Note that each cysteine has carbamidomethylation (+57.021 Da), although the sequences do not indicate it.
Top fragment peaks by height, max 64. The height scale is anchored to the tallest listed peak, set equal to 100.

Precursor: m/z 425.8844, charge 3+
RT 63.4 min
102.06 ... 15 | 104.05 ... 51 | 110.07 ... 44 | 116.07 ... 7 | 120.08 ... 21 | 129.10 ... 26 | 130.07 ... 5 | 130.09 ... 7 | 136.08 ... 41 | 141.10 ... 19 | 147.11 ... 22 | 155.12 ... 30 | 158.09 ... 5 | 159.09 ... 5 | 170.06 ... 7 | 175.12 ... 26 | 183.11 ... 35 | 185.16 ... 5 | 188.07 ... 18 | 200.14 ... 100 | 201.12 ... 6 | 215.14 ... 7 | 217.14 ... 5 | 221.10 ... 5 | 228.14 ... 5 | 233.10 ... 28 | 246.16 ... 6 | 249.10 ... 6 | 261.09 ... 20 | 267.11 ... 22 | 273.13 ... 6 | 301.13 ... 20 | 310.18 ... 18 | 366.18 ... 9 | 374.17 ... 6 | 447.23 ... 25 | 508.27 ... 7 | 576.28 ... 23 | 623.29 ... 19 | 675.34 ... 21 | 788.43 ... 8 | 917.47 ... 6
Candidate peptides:
1. NIMELVEHYK (0.99)
Modified residues: none
Chemical formula: C57H90N14O17S
Precursor mass error: -1.2 ppm
Share of listed intensity explained: 69%
Cleavages seen: 8 of 9
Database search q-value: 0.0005
Source protein: Tyrosine-protein kinase (DPMN_083913, A0A9D3Y9P6)
Protein positions: 202-211
Species: Dreissena polymorpha
Residues the ladder does not order: N1-I2
Interpreted peaks: 102.06 = imm. E | 104.05 = imm. M | 110.07 = imm. H | 129.10 = y1-H2O+ | 130.09 = y1-NH3+ | 136.08 = imm. Y | 147.11 = y1+ | 200.14 = a2+ | 228.14 = b2+ | 233.10 = internal-ME-CO | 249.10 = internal-EH-H2O | 261.09 = internal-ME | 267.11 = internal-EH | 273.13 = internal-HY-CO | 301.13 = internal-HY | 310.18 = y2+ | 366.18 = internal-VEH | 374.17 = internal-IME | 447.23 = y3+ | 576.28 = y4+ | 675.34 = y5+ | 788.43 = y6+ | 917.47 = y7+

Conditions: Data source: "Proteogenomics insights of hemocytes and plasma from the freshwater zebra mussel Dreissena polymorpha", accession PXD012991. The analysed material came from Dreissena polymorpha. The digestion used trypsin. The instrument in this experiment was Q Exactive.